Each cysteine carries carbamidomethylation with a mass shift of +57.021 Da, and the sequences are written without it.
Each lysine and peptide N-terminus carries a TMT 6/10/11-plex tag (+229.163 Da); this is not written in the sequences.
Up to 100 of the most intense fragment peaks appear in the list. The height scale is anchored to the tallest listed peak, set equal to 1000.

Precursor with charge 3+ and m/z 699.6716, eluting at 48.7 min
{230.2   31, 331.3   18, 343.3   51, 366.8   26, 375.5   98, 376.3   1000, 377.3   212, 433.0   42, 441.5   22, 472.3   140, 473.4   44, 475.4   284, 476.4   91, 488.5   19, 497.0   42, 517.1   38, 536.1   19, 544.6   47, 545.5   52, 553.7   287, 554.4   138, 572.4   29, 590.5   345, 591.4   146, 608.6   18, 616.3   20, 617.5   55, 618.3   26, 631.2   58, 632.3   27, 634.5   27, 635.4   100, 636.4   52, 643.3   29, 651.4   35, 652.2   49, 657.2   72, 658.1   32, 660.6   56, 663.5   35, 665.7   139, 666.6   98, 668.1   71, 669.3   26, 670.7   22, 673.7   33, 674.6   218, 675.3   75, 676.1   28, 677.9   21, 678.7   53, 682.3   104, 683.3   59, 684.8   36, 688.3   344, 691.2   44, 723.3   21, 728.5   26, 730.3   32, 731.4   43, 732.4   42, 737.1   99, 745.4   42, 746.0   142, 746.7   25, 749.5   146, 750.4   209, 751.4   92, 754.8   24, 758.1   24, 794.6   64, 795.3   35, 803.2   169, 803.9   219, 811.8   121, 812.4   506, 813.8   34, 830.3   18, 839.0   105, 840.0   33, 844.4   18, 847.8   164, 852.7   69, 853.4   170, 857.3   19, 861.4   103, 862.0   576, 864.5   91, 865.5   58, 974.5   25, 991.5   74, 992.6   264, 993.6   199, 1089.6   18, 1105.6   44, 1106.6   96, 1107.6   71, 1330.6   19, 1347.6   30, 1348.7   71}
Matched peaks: y1 376.3, y2 475.4, y3 590.5, y4 750.4, y7 991.5, y8 1105.6, y10 1348.7, b1 343.3, b2 472.3, b3 635.4, b4 749.5, b5 864.5, b6 992.6, b7 1106.6, b10 1347.6, b10 2+ 674.6, b12 2+ 811.8, b13 2+ 861.4, y3-H2O 572.4, b4-H2O 731.4, y8 2+ or b7 2+ 553.7, y1 iso1 377.3, b2 iso1 473.4, y2 iso1 476.4, y3 iso1 591.4, b3 iso1 636.4, y4 iso1 751.4, b5 iso1 865.5, b6 iso1 993.6, b7 iso1 1107.6
Likeliest peptide: IEYNDQND(-18.01)GSCDVK (65%) or IEYNDQNDGS(-18.01)CDVK (15%) or IEYNDQNDGSCD(-18.01)VK (10%)
From protein: Filamin-B (FLNB, O75369)
Organism: Homo sapiens
Measured neutral mass: 2095.993 Da

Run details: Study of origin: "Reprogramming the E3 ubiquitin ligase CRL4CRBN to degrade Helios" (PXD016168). Derived from Homo sapiens. Recorded for this sample: run type: fraction series; strain: Jurkat; material: cells; health: T-cell acute lymphoblastic leukemia cell line; time: 4 hours; tmt channels: vehicle (DMSO) x3, ALV1 1 µM, ALV2 1 µM; fraction: 16. Digest: trypsin. The fragmentation method was CID, and the measurements were made on Orbitrap Fusion Lumos. Low-resolution MS/MS; allow 0.5 m/z on fragment masses.